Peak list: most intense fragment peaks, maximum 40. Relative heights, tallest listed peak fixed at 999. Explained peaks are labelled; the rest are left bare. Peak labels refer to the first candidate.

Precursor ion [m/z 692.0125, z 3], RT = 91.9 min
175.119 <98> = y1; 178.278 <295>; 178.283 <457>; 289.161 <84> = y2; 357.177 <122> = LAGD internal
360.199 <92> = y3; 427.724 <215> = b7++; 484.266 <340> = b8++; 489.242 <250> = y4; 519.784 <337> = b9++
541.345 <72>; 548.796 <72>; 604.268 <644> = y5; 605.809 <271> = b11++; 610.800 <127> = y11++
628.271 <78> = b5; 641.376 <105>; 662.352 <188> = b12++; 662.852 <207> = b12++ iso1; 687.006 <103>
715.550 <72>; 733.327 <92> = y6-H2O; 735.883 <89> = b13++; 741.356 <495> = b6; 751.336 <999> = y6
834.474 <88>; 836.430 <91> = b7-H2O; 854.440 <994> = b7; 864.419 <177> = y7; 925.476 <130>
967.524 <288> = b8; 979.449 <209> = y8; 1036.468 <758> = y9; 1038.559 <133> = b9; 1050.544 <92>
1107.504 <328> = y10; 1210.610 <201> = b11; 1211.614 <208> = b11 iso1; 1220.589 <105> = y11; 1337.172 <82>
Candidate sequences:
1) EHVDFILLAGDLFDEANR - firm
PTMs: none
Theoretical neutral mass: 2073.0167 Da
Precursor mass error: -0.5 ppm
Matched intensity: 84%
Bonds covered: 13 of 17
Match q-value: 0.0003
Source protein: Uncharacterized metallophosphoesterase YhaO (yhaO, O07522)
Residues: 51-68
Observed mass: 2073.016 Da

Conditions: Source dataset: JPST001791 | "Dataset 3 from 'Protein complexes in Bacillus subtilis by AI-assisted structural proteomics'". Species of origin: Bacillus subtilis subsp. subtilis str. 168. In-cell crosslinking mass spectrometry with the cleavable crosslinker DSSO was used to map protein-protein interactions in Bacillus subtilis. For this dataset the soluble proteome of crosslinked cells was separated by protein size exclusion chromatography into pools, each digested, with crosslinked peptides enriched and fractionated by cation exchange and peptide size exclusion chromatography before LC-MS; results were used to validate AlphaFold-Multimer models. Protein digestion was performed with trypsin. Instrument = Orbitrap Fusion Lumos.